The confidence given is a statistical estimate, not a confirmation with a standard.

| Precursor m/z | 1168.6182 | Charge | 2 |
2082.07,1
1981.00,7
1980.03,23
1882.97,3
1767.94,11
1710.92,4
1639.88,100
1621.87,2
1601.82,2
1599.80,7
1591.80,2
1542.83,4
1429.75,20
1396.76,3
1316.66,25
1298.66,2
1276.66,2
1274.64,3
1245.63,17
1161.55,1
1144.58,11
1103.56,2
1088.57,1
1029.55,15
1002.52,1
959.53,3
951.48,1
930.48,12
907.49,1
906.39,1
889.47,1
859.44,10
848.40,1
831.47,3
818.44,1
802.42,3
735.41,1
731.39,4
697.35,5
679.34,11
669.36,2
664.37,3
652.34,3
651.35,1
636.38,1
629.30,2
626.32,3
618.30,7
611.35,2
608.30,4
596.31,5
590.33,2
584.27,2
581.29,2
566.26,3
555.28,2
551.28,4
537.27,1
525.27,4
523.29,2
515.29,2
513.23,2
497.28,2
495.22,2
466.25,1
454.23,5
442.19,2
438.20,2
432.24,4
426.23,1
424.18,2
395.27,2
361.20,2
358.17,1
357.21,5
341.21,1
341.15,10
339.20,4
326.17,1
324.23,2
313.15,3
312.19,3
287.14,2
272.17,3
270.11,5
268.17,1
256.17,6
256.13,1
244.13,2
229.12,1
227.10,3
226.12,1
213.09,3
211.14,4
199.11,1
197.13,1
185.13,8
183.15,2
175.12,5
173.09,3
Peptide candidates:
1. LAATPDGAPILATDVAGALGEAWR	99%
Theoretical neutral mass: 2335.2172 Da
Backbone bonds with an ion: 21 of 23
Protein match: Bifunctional NAD(P)H-hydrate repair enzyme (nnr, A0ABY3Z4M9)
Order not shown by the fragments: L1-A2, G20-E21
Assignments: 173.09 = internal AT; 175.12 = y1+; 183.15 = internal PI-CO; 185.13 = b2+; 199.11 = internal TP; 211.14 = internal PI; 213.09 = internal PD; 226.12 = internal GAP; 244.13 = internal AAT; 256.17 = b3+; 270.11 = internal PDG; 324.23 = internal PIL; 339.20 = b4-H2O+; 341.15 = internal PDGA; 357.21 = b4+; 361.20 = y2+; 395.27 = internal APIL; 432.24 = y3+; 438.20 = internal PDGAP; 551.28 = b6-H2O+; 608.30 = b7-H2O+; 611.35 = internal PILATD; 618.30 = y5+; 626.32 = b7+; 669.36 = a8+; 679.34 = b8-H2O+; 697.35 = b8+; 731.39 = y6+; 802.42 = y7+; 859.44 = y8+; 889.47 = b10-H2O+; 907.49 = b10+; 930.48 = y9+; 1029.55 = y10+; 1103.56 = y23-NH3++; 1144.58 = y11+; 1245.63 = y12+; 1298.66 = y13-H2O+; 1316.66 = y13+; 1429.75 = y14+; 1542.83 = y15+; 1621.87 = y16-H2O+; 1639.88 = y16+; 1710.92 = y17+; 1767.94 = y18+; 1882.97 = y19+; 1980.03 = y20+

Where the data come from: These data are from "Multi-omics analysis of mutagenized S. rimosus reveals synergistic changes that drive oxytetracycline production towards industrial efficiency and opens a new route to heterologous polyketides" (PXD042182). The sample under study is from Streptomyces rimosus subsp. rimosus. Conditions of this sample: material: cells. Digestion protease: trypsin. Analysis was carried out on Q Exactive HF. These are deconvoluted peaks, so an ion of higher charge, the precursor included, can appear at its 1+ m/z.